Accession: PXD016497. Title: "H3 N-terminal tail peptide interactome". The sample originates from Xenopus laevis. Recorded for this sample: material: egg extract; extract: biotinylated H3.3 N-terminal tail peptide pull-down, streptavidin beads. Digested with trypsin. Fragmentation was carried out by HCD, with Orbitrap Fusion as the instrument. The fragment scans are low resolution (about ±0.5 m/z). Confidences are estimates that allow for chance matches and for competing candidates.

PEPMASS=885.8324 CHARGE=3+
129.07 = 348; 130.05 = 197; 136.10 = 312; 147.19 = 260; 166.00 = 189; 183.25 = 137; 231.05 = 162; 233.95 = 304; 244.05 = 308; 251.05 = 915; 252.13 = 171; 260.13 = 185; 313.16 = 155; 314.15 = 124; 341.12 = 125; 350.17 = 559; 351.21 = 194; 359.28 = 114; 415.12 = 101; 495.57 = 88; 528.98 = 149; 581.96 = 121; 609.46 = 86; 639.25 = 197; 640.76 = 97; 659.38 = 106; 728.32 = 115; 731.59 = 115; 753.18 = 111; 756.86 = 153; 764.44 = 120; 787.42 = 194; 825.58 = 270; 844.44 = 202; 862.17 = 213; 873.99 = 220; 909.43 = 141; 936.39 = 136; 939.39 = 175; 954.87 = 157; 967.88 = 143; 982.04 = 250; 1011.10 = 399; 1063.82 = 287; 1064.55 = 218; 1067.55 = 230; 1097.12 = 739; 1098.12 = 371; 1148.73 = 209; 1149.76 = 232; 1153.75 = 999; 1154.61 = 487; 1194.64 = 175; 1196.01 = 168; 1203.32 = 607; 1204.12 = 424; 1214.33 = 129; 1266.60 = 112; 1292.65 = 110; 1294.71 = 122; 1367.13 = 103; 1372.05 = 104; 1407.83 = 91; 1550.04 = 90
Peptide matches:
1. LHVIGDLNNELLQRPGIEDVAVLK: good, 90%
Mods: none; Chemical formula: C118H199N33O36; Bond coverage: 9 of 23; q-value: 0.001; Precursor neutral mass: 2654.475 Da
Interpreted peaks: 147.19 [y1], 260.13 [y2], 359.28 [y3], 954.87 [y17²⁺], 1011.10 [y18²⁺], 1097.12 [y20²⁺], 1153.75 [y21²⁺], 1203.32 [y22²⁺], 251.05 [b2], 350.17 [b3], 1063.82 [b19²⁺], 129.07 [y1-H2O], 341.12 [y3-H2O], 844.44 [b8-H2O], 351.21 [b3+i]